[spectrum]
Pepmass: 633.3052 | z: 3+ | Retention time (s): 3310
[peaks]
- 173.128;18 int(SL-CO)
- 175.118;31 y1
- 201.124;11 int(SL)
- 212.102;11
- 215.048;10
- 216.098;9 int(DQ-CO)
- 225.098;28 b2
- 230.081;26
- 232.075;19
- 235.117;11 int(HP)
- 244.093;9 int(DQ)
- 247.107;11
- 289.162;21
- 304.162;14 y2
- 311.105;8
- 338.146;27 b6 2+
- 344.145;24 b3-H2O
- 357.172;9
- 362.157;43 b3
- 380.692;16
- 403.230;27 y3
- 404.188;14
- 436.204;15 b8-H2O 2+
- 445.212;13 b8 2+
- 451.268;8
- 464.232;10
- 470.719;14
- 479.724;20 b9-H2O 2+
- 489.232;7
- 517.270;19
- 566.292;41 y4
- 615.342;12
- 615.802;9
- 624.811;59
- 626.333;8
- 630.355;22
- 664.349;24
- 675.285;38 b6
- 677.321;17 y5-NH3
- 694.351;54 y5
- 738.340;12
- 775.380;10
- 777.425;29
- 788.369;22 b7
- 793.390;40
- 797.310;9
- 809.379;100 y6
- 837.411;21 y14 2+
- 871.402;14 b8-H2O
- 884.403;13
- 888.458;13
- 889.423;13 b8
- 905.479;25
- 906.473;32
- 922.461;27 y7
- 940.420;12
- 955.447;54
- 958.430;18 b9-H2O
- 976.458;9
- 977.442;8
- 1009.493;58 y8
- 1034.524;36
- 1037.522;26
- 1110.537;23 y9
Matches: {"SHHPTDITSLDQYVER": 0.99}
Modified residues: none | Molecular formula: C81H124N24O29 | Monoisotopic mass: 1896.8966 Da | Precursor mass error: -1.5 ppm | Share of listed intensity explained: 53% | Bond coverage: 12 of 15 | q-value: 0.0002 | Species: Homo sapiens | Precursor neutral mass: 1896.894 Da

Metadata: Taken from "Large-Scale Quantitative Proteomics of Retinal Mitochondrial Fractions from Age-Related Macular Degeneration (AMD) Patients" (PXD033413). Organism(s): Homo sapiens. Conditions of this sample: material: retinal pigment epithelium, organelle-enriched fraction; clinical group: early AMD (Minnesota Grading System stage 2). The enzyme used for digestion was trypsin. The spectra were recorded on Orbitrap Fusion Lumos.